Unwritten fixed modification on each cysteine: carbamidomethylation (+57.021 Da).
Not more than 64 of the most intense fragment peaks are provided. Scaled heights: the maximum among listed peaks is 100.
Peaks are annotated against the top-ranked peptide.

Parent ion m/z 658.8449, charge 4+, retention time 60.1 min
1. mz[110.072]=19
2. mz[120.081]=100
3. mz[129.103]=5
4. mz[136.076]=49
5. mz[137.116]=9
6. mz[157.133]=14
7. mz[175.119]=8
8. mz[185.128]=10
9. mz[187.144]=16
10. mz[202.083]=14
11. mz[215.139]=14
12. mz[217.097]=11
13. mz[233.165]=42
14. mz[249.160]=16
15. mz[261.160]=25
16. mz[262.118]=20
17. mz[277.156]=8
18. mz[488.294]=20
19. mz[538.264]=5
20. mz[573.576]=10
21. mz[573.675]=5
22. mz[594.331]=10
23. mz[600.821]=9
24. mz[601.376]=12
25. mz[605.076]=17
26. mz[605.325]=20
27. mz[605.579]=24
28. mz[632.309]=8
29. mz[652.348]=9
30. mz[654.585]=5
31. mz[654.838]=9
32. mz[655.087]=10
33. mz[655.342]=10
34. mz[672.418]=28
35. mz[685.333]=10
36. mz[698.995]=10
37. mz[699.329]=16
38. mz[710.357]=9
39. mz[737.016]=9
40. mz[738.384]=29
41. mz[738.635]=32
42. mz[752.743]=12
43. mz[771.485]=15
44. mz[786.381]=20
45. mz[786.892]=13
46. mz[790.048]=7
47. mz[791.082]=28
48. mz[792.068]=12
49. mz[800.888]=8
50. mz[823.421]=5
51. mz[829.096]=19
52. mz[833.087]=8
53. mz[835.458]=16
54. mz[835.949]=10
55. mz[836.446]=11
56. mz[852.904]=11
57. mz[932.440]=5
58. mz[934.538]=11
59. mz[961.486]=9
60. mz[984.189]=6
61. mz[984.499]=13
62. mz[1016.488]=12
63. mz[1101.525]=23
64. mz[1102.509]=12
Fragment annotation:
imm(F)	120.081
imm(Y)	136.076
y1	175.119
b2	262.118
y4	488.294
y5	601.376
parent-NH3++++	654.585
parent-NH3++++ isotope	654.838
parent-NH3++++ 2nd isotope	655.087
parent-NH3++++ 3rd isotope	655.342
y6	672.418
y19+++	752.743
y7	771.485
y20+++	791.082
y21+++	829.096
y8	934.538
b17++	1016.488
Peptide: FNDGSDEKKKLYCIYVAIGQKR (0.90)
Mods: only the fixed ones | Formula: C117H186N32O35S | Monoisotopic mass: 2631.3479 Da | Error: +1.0 ppm | Cleavages seen: 9 of 21 | Source protein: ATP synthase F(1) complex subunit alpha, mitochondrial (ATP5F1A, P25705) | Protein's organism: Homo sapiens | Neutral mass: 2631.350 Da

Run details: The origin of the sample is Homo sapiens. The sample: strain: Jurkat; extract: K-GG peptide immunoprecipitation; method: SILAC triple labelling (light/medium/heavy), basic reversed-phase fractionation; fraction: basic reversed-phase fraction 6. Cleaved with trypsin. Fragmentation | HCD.